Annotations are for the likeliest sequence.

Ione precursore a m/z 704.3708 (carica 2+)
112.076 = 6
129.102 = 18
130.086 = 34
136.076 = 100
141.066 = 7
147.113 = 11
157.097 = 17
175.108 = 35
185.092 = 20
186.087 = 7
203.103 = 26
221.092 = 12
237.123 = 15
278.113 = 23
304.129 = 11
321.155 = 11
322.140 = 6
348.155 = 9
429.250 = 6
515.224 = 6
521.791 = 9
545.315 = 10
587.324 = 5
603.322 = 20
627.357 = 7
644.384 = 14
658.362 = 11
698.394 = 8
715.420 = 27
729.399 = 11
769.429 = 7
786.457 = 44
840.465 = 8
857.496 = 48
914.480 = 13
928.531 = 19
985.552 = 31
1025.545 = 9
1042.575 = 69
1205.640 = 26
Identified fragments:
mz,ion
147.113,y1
545.315,y4
644.384,y5
715.420,y6
786.457,y7
857.496,y8
429.250,y8++
928.531,y9
985.552,y10
1042.575,y11
521.791,y11++
1205.640,y12
603.322,y12++
203.103,b2
129.102,y1-H2O
130.086,y1-NH3
627.357,y5-NH3
698.394,y6-NH3
769.429,y7-NH3
840.465,y8-NH3
1025.545,y11-NH3
185.092,b2-H2O
348.155,b3-H2O
175.108,a2
186.087,internal GGA
221.092,internal YG
278.113,internal YGG
304.129,internal TYG-H2O
322.140,internal TYG
136.076,immonium Y
Plausible peptides:
1. TTYGGAAAAVRQNK	99%
Chemical formula: C59H98N20O20
Mass error: +0.3 ppm
Intensity explained: 87%
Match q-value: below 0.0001
From protein: Nuclear pore complex protein Nup153 (Nup153, E9Q3G8)
Observed mass: 1406.727 Da
Order not fixed by the main ion series: R11-N13

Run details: The sample derives from Mus musculus. The study measures protein turnover and expression of intestinal epithelial cell proteins in mice by in vivo stable isotope labelling over time. Five intestinal segments are compared, and germ-free mice are compared with conventionally raised mice. Recorded for this sample: fraction: SAX fraction pH 11. Protein digestion was performed with trypsin. Fragmentation by HCD.